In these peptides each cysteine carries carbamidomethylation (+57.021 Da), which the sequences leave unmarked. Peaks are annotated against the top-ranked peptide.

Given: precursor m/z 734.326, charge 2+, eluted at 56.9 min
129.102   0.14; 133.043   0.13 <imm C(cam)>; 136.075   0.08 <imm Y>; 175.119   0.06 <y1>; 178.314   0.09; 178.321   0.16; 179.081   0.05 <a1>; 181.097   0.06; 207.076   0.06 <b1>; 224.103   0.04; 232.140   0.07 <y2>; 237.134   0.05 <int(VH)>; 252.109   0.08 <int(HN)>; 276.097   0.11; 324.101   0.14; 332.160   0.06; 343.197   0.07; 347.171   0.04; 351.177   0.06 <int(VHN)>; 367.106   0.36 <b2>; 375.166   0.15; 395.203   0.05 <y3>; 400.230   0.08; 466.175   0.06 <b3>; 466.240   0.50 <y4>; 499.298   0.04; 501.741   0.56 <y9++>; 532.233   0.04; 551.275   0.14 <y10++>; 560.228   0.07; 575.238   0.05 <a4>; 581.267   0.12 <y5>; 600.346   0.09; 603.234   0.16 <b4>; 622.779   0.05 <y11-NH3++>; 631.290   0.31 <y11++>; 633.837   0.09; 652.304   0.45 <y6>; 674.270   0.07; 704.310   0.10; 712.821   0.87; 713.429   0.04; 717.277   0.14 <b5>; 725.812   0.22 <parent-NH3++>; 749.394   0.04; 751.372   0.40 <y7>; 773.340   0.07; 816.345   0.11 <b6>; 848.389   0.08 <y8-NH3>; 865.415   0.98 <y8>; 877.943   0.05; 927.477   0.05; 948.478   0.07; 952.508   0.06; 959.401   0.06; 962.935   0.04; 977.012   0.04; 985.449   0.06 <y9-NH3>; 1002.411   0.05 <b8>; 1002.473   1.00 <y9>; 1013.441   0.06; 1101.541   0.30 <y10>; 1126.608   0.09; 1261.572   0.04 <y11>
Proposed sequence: [+43.0058]-YCVHNVADAYGR
Match probability: 0.90
Modifications: carbamylation on the N-terminus
Theoretical neutral mass: 1466.6361 Da
Matched intensity: 69%
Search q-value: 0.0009
Measured neutral mass: 1466.637 Da

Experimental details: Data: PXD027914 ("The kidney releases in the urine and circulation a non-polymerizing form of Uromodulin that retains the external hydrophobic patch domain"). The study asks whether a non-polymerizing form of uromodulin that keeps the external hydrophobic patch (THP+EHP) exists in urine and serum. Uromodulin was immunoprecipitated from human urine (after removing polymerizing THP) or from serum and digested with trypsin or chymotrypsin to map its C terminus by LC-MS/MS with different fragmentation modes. Recorded for this sample: organism: Homo sapiens; method: Orbitrap Fusion Lumos, trypsin digest, EThcD. Proteins were subjected to digestion with trypsin. Fragmentation used: HCD.